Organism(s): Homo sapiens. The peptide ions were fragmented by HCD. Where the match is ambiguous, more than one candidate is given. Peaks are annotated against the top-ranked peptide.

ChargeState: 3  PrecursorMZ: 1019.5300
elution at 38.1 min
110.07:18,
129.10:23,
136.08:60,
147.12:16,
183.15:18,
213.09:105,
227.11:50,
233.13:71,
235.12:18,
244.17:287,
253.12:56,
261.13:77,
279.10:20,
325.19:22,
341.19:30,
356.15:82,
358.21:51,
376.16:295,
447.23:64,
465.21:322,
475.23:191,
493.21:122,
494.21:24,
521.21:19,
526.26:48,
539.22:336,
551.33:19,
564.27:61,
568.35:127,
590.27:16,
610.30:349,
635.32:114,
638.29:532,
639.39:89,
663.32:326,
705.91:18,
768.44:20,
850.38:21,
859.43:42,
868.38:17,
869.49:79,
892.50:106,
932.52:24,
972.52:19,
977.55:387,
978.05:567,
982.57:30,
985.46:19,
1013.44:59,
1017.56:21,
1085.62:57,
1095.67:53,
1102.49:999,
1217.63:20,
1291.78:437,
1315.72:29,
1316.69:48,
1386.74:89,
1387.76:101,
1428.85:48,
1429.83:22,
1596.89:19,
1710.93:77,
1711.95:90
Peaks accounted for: 978.05 (y18^2 iso1); 1291.78 (y12); 977.55 (y18^2); 244.17 (y2); 568.35 (y5); 493.21 (int(PEEH)); 892.50 (y16^2); 639.39 (y6); 356.15 (int(PEE)); 869.49 (y8); 136.08 (immonium Y); 1095.67 (y10); 358.21 (y3); 1428.85 (y13); 341.19 (y3-NH3); 982.57 (y9); 129.10 (y1-H2O); 325.19 (int(PLN)); 768.44 (y7); 551.33 (y5-NH3); 110.07 (immonium H); 147.12 (y1)
Likeliest peptide: (+42.01)-HTFYNELRVAPEEHPVLLTEAPLNPK
Chance of being right: 0.90
Close rivals: none close
Molecular formula: C140H214N36O41
Intensity explained: 35%